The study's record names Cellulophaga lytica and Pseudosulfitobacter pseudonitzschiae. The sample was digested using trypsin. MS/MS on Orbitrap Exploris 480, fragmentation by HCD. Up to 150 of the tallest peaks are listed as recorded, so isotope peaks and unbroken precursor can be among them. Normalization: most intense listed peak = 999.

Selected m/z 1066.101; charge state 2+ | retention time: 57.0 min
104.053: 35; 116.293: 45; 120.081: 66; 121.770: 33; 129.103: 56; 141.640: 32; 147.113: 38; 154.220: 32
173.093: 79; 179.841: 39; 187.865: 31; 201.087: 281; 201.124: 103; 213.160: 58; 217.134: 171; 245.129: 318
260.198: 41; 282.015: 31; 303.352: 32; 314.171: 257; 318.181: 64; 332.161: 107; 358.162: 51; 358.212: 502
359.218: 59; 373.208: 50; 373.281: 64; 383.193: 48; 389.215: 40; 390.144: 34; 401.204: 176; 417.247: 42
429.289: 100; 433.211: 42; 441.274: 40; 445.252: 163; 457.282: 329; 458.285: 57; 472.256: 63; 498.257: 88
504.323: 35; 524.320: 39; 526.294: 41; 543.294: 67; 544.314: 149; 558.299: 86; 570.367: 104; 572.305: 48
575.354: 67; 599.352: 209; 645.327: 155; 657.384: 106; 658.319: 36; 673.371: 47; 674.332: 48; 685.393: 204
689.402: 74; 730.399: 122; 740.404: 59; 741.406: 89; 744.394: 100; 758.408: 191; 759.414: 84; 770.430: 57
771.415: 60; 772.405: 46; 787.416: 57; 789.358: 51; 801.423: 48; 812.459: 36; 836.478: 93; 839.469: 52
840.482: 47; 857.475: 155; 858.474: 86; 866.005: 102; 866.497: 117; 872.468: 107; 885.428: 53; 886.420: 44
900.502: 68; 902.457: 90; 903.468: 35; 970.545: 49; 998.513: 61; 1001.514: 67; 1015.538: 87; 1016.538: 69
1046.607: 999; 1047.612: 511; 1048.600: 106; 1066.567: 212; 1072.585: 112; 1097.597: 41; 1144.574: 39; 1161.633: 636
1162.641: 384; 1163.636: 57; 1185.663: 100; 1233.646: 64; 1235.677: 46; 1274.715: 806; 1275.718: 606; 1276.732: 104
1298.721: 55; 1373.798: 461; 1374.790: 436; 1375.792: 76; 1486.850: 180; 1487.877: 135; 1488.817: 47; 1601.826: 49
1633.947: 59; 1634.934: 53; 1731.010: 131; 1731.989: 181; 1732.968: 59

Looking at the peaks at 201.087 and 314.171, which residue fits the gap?
The gap equals 113.084 and corresponds to leucine or isoleucine (L/I), which has a residue mass of 113.084.

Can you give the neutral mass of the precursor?
The calculation (m/z − 1.00728) × 2 returns 2130.187 Da.

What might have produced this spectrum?
AELSPFLVIDPLFNAMLIK
Est. probability: 0.99

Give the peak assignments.
147.113 = y1 | 260.198 = y2 | 373.281 = y3 | 504.323 = y4 | 575.354 = y5 | 689.402 = y6 | 836.478 = y7 | 1046.607 = y9 | 1161.633 = y10 | 1274.715 = y11 | 1373.798 = y12 | 1633.947 = y14 | 1731.010 = y15 | 866.005 = y15++ | 201.087 = b2 | 314.171 = b3 | 401.204 = b4 | 498.257 = b5 | 645.327 = b6 | 758.408 = b7 | 857.475 = b8 | 129.103 = y1-H2O | 900.502 = y16-H2O++ | 383.193 = b4-H2O | 740.404 = b7-H2O | 839.469 = b8-H2O | 173.093 = a2 | 373.208 = a4 | 201.124 = internal-LS | 213.160 = internal-LV | 217.134 = internal-PF-CO | 245.129 = internal-PF | 332.161 = internal-SPF | 358.212 = internal-PFL | 441.274 = internal-LVID | 457.282 = internal-PFLV | 472.256 = internal-PLFN | 543.294 = internal-PLFNA | 570.367 = internal-PFLVI | 674.332 = internal-PLFNAM | 685.393 = internal-PFLVID | 104.053 = M immonium | 120.081 = F immonium | 359.218 = internal-PFL isotope | 458.285 = internal-PFLV isotope | 759.414 = b7 isotope | 858.474 = b8 isotope | 1047.612 = y9 isotope | 1162.641 = y10 isotope | 1163.636 = y10 2nd isotope | 1275.718 = y11 isotope | 1276.732 = y11 2nd isotope | 1374.790 = y12 isotope | 1375.792 = y12 2nd isotope

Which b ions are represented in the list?
b2, b3, b4, b5, b6, b7 and b8.